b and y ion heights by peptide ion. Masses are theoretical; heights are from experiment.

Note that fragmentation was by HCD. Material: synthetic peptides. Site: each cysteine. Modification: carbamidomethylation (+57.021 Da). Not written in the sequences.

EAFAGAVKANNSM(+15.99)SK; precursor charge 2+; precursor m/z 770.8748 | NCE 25
[348.155,333] [b_3]
[547.251,667] [b_6]
[561.782,333] [y_11^2+]
[597.301,667] [y_12^2+]
[646.320,333] [b_7]
[670.835,1000] [y_13^2+]
[767.335,667] [y_7]
[895.430,1000] [y_8]
[994.499,667] [y_9]
[1122.557,667] [y_11]

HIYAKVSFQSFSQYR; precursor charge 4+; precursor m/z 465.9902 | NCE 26
[175.119,80] [y_1]
[251.150,170] [b_2]
[277.140,50] [y_4^2+]
[307.176,30] [b_5^2+]
[338.182,180] [y_2]
[350.674,20] [y_5^2+]
[356.711,30] [b_6^2+]
[358.863,10] [b_9^3+]
[387.873,10] [b_10^3+]
[414.214,40] [b_3]
[465.907,150] [b_12^3+]
[466.241,840] [y_3]
[473.761,140] [b_8^2+]
[485.251,70] [b_4]
[537.790,70] [b_9^2+]
[553.273,1000] [y_4]
[581.306,170] [b_10^2+]
[613.346,50] [b_5]
[654.840,40] [b_11^2+]
[700.341,170] [y_5]
[787.373,140] [y_6]
[799.446,30] [b_7]

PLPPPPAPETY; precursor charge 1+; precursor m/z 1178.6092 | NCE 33
[211.144,50] [b_2]
[308.197,40] [b_3]
[405.250,50] [b_4]
[509.224,100] [y_4]
[580.261,10] [y_5]
[670.392,20] [b_7]
[677.314,70] [y_6]
[774.367,660] [y_7]
[871.420,420] [y_8]
[968.472,1000] [y_9]

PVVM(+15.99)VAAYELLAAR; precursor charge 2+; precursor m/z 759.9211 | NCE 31
[175.119,130] [y_1]
[197.128,730] [b_2]
[246.156,40] [y_2]
[296.197,360] [b_3]
[317.193,100] [y_3]
[430.277,70] [y_4]
[443.232,500] [b_4]
[542.301,220] [b_5]
[543.361,110] [y_5]
[612.326,40] [y_11^2+]
[613.338,110] [b_6]
[661.860,60] [y_12^2+]
[672.404,140] [y_6]
[684.375,70] [b_7]
[835.467,350] [y_7]
[847.438,30] [b_8]
[906.504,550] [y_8]
[976.481,30] [b_9]
[977.541,1000] [y_9]
[1076.610,520] [y_10]
[1089.565,10] [b_10]
[1223.645,260] [y_11]
[1322.714,190] [y_12]
[1421.782,20] [y_13]

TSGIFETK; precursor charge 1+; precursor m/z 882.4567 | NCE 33
[147.113,120] [y_1]
[189.087,70] [b_2]
[246.108,490] [b_3]
[248.160,710] [y_2]
[359.193,900] [b_4]
[377.203,340] [y_3]
[506.261,300] [b_5]
[524.271,1000] [y_4]
[635.304,110] [b_6]
[637.356,80] [y_5]
[694.377,250] [y_6]
[736.351,60] [b_7]
[781.409,90] [y_7]